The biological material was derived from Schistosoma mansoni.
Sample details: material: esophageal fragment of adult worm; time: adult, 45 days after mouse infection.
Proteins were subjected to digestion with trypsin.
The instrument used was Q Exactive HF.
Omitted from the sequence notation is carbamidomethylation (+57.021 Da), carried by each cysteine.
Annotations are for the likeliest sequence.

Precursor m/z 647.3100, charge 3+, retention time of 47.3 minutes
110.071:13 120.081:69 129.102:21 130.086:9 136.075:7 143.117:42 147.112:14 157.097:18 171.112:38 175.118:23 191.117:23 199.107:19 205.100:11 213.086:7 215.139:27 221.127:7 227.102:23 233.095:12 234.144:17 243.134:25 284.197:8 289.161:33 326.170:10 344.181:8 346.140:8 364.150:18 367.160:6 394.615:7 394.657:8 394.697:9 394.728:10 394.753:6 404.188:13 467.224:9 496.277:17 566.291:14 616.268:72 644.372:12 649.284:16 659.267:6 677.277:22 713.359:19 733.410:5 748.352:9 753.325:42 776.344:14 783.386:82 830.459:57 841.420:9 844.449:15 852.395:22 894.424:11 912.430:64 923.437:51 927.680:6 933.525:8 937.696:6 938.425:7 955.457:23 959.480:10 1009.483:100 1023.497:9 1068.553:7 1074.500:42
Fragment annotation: imm. H (110.071) | y1 (175.118) | a2 (215.139) | b2 (243.134) | y2 (289.161) | b3-H2O (326.170) | b3 (344.181) | y3 (404.188) | y5 (616.268) | y6 (753.325) | y7 (852.395) | y8 (923.437)
Matches: {"LETMLGDTGVAVHPDDNR": "99%"}
Elemental formula: C80H130N24O30S
Calculated mass: 1938.9105 Da
Precursor error: -1.2 ppm
Explained intensity: 25%
Cleavages seen: 9 of 17
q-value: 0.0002
Protein: Valine--tRNA ligase (A0A3Q0KJL0)
Position in protein: 310-327
Species: Schistosoma mansoni
Measured neutral mass: 1938.908 Da
Likely also present: EPINQFVYER, charge 2, m/z 647.82; its peaks: b2 (227.102) | y3 (467.224) | y4 (566.291) | y5 (713.359) | y6 (841.420) | y7 (955.457)